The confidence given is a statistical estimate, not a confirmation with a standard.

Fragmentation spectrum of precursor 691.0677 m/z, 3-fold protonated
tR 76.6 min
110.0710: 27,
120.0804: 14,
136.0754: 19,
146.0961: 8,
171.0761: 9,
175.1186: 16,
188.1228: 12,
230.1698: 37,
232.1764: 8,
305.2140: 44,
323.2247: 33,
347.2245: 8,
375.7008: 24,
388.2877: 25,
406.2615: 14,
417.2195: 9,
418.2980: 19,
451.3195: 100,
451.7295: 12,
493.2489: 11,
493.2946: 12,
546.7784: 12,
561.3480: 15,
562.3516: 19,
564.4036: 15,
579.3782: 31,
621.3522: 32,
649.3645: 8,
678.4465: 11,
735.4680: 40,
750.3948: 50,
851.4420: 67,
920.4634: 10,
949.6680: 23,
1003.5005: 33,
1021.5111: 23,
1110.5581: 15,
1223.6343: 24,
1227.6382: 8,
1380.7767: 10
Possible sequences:
  (tmtpro)-TSQETSTALLGVQK(tmtpro), probability 99%
Modifications: a TMTpro tag on the N-terminus and a TMTpro tag on K14; Monoisotopic mass: 2070.1818 Da; Error: -0.2 ppm; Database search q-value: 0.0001; Precursor neutral mass: 2070.181 Da
Fragment annotation: 451.3195 -> y(1) | 579.3782 -> y(2) | 678.4465 -> y(3) | 735.4680 -> y(4) | 406.2615 -> b(1) | 493.2946 -> b(2) | 621.3522 -> b(3) | 750.3948 -> b(4) | 851.4420 -> b(5) | 1110.5581 -> b(8) | 1223.6343 -> b(9) | 562.3516 -> y(2)-NH3 | 920.4634 -> b(6)-H2O | 1021.5111 -> b(7)-H2O | 305.2140 -> intact tag

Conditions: Species sampled: Mus musculus. The proteins had been digested by trypsin. The peptides were measured on Orbitrap Fusion Lumos.